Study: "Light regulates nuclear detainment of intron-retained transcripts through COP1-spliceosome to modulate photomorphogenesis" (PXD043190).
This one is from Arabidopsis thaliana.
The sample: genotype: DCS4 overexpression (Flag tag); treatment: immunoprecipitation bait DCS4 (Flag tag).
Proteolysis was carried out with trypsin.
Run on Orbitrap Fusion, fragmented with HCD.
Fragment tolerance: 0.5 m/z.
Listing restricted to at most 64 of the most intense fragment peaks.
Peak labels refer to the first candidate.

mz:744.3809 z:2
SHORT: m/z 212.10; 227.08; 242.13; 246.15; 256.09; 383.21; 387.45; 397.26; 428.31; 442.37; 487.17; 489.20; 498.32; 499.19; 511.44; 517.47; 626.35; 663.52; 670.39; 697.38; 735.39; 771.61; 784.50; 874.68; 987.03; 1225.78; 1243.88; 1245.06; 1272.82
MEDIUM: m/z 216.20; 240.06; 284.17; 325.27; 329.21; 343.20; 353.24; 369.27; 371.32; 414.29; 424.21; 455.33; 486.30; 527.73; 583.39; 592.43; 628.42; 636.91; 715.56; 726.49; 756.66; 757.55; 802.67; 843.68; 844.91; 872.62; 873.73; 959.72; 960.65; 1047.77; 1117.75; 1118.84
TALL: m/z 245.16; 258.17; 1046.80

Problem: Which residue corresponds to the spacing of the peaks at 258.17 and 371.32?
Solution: Observed difference: 113.15. Matching residue: leucine or isoleucine (L/I). Residue mass: 113.08.

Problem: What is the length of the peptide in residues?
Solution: 15 residues in total.

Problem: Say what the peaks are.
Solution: 245.16 y2; 455.33 y4; 583.39 y5; 670.39 y6; 771.61 y7; 872.62 y8; 959.72 y9; 1046.80 y10; 1117.75 y11; 258.17 b3; 371.32 b4; 442.37 b5; 517.47 b11(2+); 1243.88 b13; 227.08 y2-H2O; 240.06 b3-H2O; 353.24 b4-H2O; 424.21 b5-H2O; 511.44 b6-H2O; 1225.78 b13-H2O; 343.20 a4; 414.29 a5; 735.39 p-H2O(2+); 960.65 y9 iso1; 1047.77 y10 iso1; 1118.84 y11 iso1

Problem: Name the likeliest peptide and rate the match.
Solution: EGALASSTTSKPLPE (99%)

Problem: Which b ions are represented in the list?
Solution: b3, b4, b5, b11 and b13.

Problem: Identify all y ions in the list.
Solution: y2, y4, y5, y6, y7, y8, y9, y10 and y11.

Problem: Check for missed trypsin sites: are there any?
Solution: None were missed.